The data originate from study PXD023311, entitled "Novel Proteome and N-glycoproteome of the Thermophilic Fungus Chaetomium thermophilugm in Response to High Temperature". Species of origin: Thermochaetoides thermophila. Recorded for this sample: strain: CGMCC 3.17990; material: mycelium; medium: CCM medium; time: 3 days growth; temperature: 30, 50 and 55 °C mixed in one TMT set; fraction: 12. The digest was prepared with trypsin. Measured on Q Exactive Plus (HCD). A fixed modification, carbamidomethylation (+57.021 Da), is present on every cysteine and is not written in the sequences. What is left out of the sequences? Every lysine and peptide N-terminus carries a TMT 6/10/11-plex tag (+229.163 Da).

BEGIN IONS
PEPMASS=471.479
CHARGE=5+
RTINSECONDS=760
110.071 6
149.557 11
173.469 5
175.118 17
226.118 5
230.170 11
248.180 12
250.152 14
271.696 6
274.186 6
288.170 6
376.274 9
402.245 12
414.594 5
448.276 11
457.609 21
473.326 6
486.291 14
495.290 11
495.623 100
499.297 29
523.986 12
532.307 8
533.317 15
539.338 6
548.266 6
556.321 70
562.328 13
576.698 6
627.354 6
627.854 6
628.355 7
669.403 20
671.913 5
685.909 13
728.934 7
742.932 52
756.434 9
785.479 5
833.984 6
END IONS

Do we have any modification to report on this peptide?
No.

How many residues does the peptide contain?
Length: 17 residues.

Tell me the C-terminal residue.
It is arginine (R).

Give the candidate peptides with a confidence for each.
* KTTRPAQENISLGPQVR | almost certain

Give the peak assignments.
175.12 -> y(1), 226.12 -> internal-PQ, 230.17 -> intact tag, 250.15 -> y(4)²⁺, 274.19 -> y(2), 402.25 -> y(3), 414.59 -> b(7)³⁺, 457.61 -> b(8)³⁺, 495.62 -> b(9)³⁺, 499.30 -> y(4), 533.32 -> b(10)³⁺, 556.32 -> y(5), 562.33 -> b(11)³⁺, 669.40 -> y(6), 685.91 -> b(8)²⁺, 742.93 -> b(9)²⁺, 756.43 -> y(7), 833.98 -> b(11)-H2O²⁺

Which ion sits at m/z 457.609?
The peak at m/z 457.609 is b(8)³⁺: the first 8 residues (KTTRPAQE), charge 3+.

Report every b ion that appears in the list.
b7, b8, b9, b10 and b11.

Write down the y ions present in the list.
y1, y2, y3, y4, y5, y6 and y7.

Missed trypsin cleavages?
Yes, 1: after K1.